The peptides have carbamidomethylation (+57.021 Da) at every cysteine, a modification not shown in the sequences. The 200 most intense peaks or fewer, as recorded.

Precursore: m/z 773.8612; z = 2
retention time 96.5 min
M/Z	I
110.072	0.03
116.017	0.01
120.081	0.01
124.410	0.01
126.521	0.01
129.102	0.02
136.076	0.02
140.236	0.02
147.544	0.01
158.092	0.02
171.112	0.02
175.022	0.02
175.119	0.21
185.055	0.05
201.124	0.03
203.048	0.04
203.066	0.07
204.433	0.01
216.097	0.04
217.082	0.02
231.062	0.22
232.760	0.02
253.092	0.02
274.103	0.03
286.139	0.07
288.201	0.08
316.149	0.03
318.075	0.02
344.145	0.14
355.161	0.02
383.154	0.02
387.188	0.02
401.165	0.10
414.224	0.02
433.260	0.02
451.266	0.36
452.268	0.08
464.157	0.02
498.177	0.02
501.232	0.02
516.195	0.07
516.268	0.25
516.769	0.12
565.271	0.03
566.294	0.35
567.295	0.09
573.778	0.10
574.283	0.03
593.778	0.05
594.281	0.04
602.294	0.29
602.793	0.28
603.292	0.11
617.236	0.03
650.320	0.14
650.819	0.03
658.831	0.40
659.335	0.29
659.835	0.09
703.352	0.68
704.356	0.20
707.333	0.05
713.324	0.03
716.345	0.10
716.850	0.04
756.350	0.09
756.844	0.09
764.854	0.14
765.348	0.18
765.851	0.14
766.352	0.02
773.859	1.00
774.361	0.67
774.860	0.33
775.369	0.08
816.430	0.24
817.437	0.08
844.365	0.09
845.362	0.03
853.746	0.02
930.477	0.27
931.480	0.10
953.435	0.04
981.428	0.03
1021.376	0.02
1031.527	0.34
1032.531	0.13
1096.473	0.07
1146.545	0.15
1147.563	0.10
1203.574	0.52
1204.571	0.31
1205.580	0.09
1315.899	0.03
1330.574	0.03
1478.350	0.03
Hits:
1. DDLGDTNLHDYLR (prob. 99%)
Modifications: none; Molecular formula: C65H99N19O25; Calculated monoisotopic mass: 1545.7059 Da; Precursor mass error: +1.2 ppm; Bonds covered: 12 of 12; Source protein: GTPase IMAP family member 4 (GIMAP4, Q9NUV9); Location: 157-169; Stretches of unproven order: none
What each peak is:
mz,ion
773.859,precursor^2
703.352,y5
774.361,precursor^2 iso1
1203.574,y10
658.831,y11^2
451.266,y3
566.294,y4
1031.527,y8
774.860,precursor^2 iso2
1204.571,y10 iso1
659.335,y11^2 iso1
602.294,y10^2
602.793,y10^2 iso1
930.477,y7
516.268,y8^2
816.430,y6
231.062,b2
175.119,y1
704.356,y5 iso1
765.348,precursor-17^2
1146.545,y9
764.854,precursor-18^2
650.320,y11-17^2
765.851,precursor-17^2 iso1
344.145,b3
1032.531,y8 iso1
516.769,y8^2 iso1
603.292,y10^2 iso2
401.165,b4
573.778,y9^2
716.345,y12^2
931.480,y7 iso1
659.835,y11^2 iso2
1205.580,y10 iso2
567.295,y4 iso1
844.365,b8
288.201,y2
817.437,y6 iso1
452.268,y3 iso1
286.139,DLG internal
203.066,a2
516.195,b5
707.333,y12-18^2
593.778,y10-17^2
594.281,y10-17^2 iso1
953.435,a9
716.850,y12^2 iso1
216.097,TN internal
981.428,b9
650.819,y11-17^2 iso1
617.236,b6
316.149,a3
845.362,b8 iso1
565.271,y9-17^2
110.072,imm. H
274.103,GDT internal
574.283,y9^2 iso1
766.352,precursor-17^2 iso2
387.188,LGDT internal
217.082,DT internal
253.092,HD internal
498.177,b5-18
383.154,b4-18
171.112,LG internal
158.092,y1-17
136.076,imm. Y

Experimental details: The biological source of the sample is Homo sapiens. Sample details: material: peripheral blood mononuclear cell nuclear extract; treatment: none (nuclear proteome); extract: nuclear extract, FASP digest; method: label-free, SAX fractionation; fraction: SAX pH 3. enzyme=trypsin. Fragmentation = HCD.